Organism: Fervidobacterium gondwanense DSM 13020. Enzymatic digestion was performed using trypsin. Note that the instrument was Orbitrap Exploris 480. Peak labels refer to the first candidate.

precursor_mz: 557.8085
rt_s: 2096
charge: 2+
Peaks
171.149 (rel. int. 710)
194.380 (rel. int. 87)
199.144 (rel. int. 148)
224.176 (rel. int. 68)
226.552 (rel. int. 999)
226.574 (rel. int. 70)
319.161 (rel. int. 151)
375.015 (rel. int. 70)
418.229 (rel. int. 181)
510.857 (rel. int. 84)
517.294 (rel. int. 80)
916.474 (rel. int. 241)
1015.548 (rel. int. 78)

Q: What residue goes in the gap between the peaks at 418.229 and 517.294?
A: The separation is 99.065, consistent with valine (V) at residue mass 99.068.

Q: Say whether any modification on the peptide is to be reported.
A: Yes. Modification entry: deamidation on N9.

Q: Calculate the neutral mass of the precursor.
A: 1113.602 Da, from (m/z − 1.00728) × 2.

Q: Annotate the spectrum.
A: 319.161 y3 +N[Deamidated]GK | 418.229 y4 +V | 517.294 y5 +V | 916.474 y9 | 1015.548 y10 +V | 199.144 b2 +VV | 171.149 a2

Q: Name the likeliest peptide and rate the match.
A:
- VVDGNIVVN[Deamidated]GK (0.95)